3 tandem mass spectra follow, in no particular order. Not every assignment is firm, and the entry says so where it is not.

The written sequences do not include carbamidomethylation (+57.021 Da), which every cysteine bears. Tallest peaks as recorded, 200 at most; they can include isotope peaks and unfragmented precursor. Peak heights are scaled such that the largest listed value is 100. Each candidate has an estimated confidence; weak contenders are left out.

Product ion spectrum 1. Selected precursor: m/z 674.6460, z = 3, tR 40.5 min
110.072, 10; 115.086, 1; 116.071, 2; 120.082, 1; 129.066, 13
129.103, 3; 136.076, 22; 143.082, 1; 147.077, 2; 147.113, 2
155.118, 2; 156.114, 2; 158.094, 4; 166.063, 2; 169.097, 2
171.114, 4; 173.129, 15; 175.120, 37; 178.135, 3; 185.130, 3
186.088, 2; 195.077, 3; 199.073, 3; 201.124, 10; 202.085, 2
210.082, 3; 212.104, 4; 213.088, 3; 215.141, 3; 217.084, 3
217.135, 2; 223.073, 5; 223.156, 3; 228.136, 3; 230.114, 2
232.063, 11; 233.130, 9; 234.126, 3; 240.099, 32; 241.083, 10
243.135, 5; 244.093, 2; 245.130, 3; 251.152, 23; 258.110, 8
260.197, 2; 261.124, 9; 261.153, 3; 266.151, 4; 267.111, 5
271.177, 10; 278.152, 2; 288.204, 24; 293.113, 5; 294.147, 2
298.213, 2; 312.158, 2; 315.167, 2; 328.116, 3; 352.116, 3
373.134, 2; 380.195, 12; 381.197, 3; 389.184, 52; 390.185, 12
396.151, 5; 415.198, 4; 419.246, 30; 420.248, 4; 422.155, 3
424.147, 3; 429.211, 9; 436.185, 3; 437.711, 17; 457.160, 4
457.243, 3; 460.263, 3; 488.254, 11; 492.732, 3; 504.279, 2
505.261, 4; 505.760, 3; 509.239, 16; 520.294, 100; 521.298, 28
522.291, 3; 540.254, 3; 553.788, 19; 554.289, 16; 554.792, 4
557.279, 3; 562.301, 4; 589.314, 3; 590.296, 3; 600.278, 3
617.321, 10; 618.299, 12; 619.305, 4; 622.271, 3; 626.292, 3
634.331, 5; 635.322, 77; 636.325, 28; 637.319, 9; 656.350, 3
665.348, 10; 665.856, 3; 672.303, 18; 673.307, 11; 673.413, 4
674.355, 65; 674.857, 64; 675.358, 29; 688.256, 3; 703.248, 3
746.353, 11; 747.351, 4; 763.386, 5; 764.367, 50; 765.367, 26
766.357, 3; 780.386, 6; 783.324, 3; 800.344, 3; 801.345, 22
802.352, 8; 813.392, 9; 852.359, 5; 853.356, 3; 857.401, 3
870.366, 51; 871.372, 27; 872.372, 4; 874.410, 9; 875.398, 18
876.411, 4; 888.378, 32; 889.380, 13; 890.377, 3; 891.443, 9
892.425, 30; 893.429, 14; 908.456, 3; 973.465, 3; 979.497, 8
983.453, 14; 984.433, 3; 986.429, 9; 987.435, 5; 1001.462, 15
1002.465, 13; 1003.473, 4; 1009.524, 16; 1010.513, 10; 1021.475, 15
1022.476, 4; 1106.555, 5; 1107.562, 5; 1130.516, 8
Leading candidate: LHEEYESLEQEN(deam)TMLR (0.99)
Annotation: 520.294: y4; 635.322: y5; 870.366: b7-18; 764.367: y6; 175.120: y1; 888.378: b7; 240.099: internal EQ-18; 892.425: y7; 419.246: y3; 521.298: y4 M+1; 636.325: y5 M+1; 871.372: b7-18 M+1; 765.367: y6 M+1; 288.204: y2; 251.152: b2; 801.345: b6; 136.076: imm Y; 875.398: y7-17; 672.303: b5; 437.711: y7-18^2; 509.239: b4; 1021.475: y8; 1001.462: b8; 173.129: internal SL-28; 893.429: y7 M+1; 983.453: b8-18; 1002.465: b8 M+1; 889.380: b7 M+1; 380.195: b3; 618.299: y5-17; 746.353: y6-18; 673.307: b5 M+1; 110.072: imm H; 271.177: y2-17; 201.124: internal SL; 874.410: y7-18; 258.110: internal EQ; 802.352: b6 M+1; 1130.516: b9; 293.113: internal EY; 267.111: internal HE; 396.151: internal HEE; 243.135: internal LE; 747.351: y6-18 M+1; 872.372: b7-18 M+2; 420.248: y3 M+1; 1022.476: y8 M+1; 158.094: y1-17; 619.305: y5-17 M+1; 1003.473: b8 M+2; 215.141: internal LE-28; 223.156: a2; 973.465: a8; 890.377: b7 M+2; 217.084: internal ES; 381.197: b3 M+1; 422.155: internal EEY; 199.073: internal ES-18; 230.114: internal EQ-28

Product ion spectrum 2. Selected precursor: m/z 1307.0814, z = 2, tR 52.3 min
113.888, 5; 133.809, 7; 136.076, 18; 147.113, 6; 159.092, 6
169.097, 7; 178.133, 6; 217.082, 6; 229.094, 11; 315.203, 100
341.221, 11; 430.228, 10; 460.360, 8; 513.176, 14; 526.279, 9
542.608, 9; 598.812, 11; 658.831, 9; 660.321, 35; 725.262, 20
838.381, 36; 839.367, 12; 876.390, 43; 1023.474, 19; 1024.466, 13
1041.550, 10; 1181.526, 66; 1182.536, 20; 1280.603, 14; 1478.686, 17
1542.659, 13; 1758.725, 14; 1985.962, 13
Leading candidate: LLNN(deam)WDVCADMVGTFTDTEDPAK (0.75) or LLN(deam)NWDVCADMVGTFTDTEDPAK (0.15)
The fragments leave the site open.
Annotation (top candidate): 315.203: y3; 1181.526: y11; 876.390: y8; 660.321: y6; 1182.536: y11 M+1; 1023.474: y9; 1280.603: y12; 341.221: b3; 430.228: y4; 169.097: internal PA; 217.082: internal TD; 147.113: y1; 159.092: imm W

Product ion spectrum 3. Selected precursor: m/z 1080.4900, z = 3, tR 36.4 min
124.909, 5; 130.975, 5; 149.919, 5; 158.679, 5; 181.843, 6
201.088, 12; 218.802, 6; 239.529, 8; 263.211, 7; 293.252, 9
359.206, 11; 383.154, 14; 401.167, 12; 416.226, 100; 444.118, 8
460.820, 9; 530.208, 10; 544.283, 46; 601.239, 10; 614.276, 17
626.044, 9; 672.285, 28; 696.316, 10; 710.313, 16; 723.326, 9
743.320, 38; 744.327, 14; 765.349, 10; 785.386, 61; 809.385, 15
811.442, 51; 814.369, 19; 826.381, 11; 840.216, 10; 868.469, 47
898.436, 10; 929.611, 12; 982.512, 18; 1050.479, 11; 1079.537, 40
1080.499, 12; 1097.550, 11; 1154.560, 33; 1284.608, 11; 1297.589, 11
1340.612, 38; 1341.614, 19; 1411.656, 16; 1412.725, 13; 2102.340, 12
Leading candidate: EAEAEAAAAGGEQEAQATAAAGEGDNGPGLQGPSR as its M+1 isotope (0.50) or EAEAEAAAAGGEQEAQ(deam)ATAAAGEGDNGPGLQGPSR (0.20) or EAEAEAAAAGGEQ(deam)EAQATAAAGEGDNGPGLQGPSR (0.20)
Annotation (top candidate): 416.226: y4; 811.442: y8; 868.469: y9; 544.283: y5; 1340.612: y14; 743.320: b8; 1154.560: y12; 672.285: b7; 814.369: b9; 1341.614: y14 M+1; 982.512: y10; 1411.656: y15; 383.154: b4-18; 744.327: b8 M+1; 401.167: b4; 201.088: b2; 359.206: y3; 1097.550: y11; 530.208: b5; 601.239: b6

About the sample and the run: The sample material stems from Homo sapiens. Digest: trypsin. The fragmentation method was HCD.